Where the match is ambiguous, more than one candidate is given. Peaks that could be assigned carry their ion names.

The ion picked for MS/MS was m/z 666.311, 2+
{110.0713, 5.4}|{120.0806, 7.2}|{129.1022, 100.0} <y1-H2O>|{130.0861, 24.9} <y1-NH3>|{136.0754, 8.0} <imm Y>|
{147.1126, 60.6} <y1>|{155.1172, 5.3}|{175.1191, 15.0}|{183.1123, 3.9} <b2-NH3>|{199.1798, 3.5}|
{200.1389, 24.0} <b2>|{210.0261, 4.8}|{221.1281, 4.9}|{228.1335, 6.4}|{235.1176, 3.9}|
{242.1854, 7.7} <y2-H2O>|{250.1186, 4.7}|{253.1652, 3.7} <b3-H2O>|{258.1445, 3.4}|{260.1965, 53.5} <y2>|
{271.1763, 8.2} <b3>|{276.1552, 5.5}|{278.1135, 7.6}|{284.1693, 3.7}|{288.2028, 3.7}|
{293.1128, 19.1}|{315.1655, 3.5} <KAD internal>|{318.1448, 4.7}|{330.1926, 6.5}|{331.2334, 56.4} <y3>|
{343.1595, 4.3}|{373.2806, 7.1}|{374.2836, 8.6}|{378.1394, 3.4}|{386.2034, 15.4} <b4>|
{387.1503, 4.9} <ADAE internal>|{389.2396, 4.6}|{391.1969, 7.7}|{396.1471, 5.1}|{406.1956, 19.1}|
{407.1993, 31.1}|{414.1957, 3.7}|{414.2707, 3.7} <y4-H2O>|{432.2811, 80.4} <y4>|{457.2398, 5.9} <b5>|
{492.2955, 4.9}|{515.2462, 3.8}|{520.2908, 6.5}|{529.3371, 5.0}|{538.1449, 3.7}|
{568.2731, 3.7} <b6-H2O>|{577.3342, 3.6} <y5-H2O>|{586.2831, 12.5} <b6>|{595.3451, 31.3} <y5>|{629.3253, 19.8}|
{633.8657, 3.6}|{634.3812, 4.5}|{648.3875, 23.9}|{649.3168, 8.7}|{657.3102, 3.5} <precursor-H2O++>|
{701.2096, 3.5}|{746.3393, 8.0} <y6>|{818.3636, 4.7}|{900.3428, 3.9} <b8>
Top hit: AKADAEC[Trioxidation]YTALK (0.90)
Formula: C55H90N14O22S | Intensity explained: 64% | Protein match: Erlin-2 (Erlin2, Q8BFZ9) | Measured neutral mass: 1330.607 Da | Residues whose order the peaks leave open: A1-K2

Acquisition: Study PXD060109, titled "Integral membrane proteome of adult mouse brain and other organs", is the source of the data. This one is from Mus musculus. Recorded for this sample: genotype: wild type; material: intestine; extract: integral membrane fraction (carbonate-extracted); time: adult. The protein sample was treated with trypsin for digestion.